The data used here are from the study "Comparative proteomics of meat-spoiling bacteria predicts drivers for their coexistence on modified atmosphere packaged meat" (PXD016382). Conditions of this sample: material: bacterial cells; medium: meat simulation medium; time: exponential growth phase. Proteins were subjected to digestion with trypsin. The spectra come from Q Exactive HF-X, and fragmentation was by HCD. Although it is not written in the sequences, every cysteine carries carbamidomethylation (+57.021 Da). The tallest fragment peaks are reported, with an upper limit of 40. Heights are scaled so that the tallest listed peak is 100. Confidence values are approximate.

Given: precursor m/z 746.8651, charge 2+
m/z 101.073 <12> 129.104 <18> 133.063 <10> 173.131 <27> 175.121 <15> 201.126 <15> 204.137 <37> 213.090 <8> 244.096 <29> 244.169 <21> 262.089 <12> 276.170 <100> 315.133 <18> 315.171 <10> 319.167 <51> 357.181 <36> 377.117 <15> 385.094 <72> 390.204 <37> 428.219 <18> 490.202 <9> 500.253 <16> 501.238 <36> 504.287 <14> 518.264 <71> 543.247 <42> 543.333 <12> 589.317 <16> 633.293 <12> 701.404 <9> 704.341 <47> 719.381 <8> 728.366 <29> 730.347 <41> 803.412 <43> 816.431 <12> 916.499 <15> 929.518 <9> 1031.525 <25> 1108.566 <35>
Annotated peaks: y1 at 175.121, y5 at 589.317, y6 at 704.341, y7 at 803.412, y8 at 916.499, y9 at 1031.525, b2 at 201.126, b3 at 315.171, a2 at 173.131, immonium Q at 101.073
Call: SINM(ox)DLVDSQQAR 99%
PTMs: oxidation on M4
Molecular formula: C59H101N19O24S
Mass error: +11.3 ppm
Share of listed intensity explained: 21%
Bond coverage: 8 of 12
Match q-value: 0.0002